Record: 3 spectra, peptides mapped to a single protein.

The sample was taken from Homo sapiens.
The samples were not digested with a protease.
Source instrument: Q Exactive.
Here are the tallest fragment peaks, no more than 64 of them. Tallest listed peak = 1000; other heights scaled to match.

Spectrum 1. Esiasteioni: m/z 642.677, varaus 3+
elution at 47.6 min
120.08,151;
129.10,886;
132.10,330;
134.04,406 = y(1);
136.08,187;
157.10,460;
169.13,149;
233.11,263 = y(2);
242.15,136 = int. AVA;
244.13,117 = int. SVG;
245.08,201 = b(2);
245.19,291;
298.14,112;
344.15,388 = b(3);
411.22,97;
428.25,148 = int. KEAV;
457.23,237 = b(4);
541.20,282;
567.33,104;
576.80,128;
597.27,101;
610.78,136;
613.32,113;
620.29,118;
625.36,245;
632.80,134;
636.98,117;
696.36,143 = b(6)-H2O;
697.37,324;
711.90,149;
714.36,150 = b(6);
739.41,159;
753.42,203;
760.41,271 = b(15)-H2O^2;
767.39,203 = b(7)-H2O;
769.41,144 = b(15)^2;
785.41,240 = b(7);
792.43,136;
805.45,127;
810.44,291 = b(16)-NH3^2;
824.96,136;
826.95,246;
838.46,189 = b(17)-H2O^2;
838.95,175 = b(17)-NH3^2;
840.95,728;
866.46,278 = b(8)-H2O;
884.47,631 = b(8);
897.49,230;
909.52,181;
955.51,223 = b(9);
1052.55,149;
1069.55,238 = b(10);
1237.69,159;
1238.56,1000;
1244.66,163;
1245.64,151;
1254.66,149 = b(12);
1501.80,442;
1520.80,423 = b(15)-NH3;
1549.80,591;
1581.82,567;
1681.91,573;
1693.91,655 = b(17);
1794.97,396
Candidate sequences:
* EDVLKEAVANKGPVSVGVD (0.99)

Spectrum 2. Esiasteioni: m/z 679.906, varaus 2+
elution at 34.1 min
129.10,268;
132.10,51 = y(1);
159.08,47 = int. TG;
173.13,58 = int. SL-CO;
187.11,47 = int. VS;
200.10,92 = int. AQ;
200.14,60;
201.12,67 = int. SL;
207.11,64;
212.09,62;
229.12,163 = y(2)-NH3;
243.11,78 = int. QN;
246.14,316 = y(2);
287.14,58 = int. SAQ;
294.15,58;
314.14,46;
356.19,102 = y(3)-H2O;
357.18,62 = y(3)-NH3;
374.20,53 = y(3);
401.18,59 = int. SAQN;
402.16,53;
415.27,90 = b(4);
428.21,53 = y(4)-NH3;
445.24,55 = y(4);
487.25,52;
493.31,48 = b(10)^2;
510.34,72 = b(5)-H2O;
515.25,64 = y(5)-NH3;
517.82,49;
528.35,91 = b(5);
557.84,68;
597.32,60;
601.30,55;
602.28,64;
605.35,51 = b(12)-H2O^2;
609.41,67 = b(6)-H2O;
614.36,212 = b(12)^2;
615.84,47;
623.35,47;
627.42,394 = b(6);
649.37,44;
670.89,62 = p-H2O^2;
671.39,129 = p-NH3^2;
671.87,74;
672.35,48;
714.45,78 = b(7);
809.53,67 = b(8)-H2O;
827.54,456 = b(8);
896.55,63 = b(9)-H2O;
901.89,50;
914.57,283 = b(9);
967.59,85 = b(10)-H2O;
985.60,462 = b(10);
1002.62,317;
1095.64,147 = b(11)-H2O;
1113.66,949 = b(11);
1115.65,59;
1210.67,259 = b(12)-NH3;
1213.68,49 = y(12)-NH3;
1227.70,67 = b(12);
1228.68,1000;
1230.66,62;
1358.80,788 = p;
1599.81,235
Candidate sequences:
* KTGKLVSLSAQNL (0.99)

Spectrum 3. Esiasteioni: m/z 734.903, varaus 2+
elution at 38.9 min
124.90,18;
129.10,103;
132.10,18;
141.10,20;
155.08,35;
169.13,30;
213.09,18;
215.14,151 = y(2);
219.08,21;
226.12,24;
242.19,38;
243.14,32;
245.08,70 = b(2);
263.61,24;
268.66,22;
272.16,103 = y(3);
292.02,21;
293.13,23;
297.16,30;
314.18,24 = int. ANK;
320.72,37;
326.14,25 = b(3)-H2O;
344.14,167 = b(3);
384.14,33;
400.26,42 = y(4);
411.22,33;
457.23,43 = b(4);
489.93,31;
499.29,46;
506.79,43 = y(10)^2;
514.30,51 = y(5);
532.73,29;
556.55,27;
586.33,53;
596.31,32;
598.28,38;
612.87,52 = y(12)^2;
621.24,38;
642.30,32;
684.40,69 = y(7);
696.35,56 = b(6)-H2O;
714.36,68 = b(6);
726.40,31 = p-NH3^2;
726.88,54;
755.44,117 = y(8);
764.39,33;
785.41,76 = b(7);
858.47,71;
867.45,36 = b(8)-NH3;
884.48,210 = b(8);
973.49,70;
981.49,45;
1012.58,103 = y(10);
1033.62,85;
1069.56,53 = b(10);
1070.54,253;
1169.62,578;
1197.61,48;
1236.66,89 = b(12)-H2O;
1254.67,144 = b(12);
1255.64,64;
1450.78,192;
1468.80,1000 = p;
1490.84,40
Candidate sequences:
* EDVLKEAVANKGPV (0.99)

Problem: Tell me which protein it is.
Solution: Cathepsin S (CTSS, P25774).

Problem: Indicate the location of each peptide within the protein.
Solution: KTGKLVSLSAQNL (155-167), EDVLKEAVANKGPV (235-248), EDVLKEAVANKGPVSVGVD (235-253).

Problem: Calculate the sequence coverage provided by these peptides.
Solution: 32 of 331 residues, which is 10%.